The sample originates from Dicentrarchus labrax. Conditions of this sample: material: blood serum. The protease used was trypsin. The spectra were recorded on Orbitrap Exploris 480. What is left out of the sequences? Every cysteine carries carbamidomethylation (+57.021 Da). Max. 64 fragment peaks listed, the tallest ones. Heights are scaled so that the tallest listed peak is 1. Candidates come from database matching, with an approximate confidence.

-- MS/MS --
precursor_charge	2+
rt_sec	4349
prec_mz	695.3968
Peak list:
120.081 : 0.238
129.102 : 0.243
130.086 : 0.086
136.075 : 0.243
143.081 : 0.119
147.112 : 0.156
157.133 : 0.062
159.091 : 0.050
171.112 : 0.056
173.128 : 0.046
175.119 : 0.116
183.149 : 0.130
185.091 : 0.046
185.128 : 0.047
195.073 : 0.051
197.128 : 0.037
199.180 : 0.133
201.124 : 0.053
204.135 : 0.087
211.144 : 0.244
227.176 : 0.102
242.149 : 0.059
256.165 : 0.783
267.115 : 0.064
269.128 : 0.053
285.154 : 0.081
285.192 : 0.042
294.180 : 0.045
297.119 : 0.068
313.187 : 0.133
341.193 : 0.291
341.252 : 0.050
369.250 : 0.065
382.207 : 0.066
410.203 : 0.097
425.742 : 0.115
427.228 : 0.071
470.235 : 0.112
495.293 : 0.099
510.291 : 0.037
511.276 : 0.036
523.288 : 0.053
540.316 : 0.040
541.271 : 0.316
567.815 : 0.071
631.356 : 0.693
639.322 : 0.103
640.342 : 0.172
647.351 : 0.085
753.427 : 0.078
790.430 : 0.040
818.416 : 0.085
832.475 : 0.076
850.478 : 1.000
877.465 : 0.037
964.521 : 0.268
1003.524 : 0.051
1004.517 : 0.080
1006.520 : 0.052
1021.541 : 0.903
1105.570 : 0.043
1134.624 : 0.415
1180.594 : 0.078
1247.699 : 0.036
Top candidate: AAILGNPLVAEHGK
ID confidence: secure, 99%
Chemical formula: C62H104N18O18; Bond coverage: 12 of 13; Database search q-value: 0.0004; Precursor neutral mass: 1388.779 Da; Termini: one end was not made by the enzyme; Order taken from the database: none
Fragment assignments: y1-18 at 129.102, y1-17 at 130.086, b2 at 143.081, y1 at 147.112, AI-28 internal at 157.133, LG internal at 171.112, PL-28 internal at 183.149, AI internal at 185.128, IL-28 internal at 199.180, y2 at 204.135, PL internal at 211.144, IL internal at 227.176, b3 at 256.165, LGN internal at 285.154, y3 at 341.193, a4 at 341.252, b4 at 369.250, LGNP internal at 382.207, y8^2 at 425.742, y4 at 470.235, PLVAE internal at 510.291, y10^2 at 511.276, b6-17 at 523.288, b6 at 540.316, y5 at 541.271, y11^2 at 567.815, y6 at 640.342, PLVAEH internal at 647.351, y7 at 753.427, y8-18 at 832.475, y8 at 850.478, y9 at 964.521, y10-18 at 1003.524, y10-17 at 1004.517, y10 at 1021.541, y11 at 1134.624, y12 at 1247.699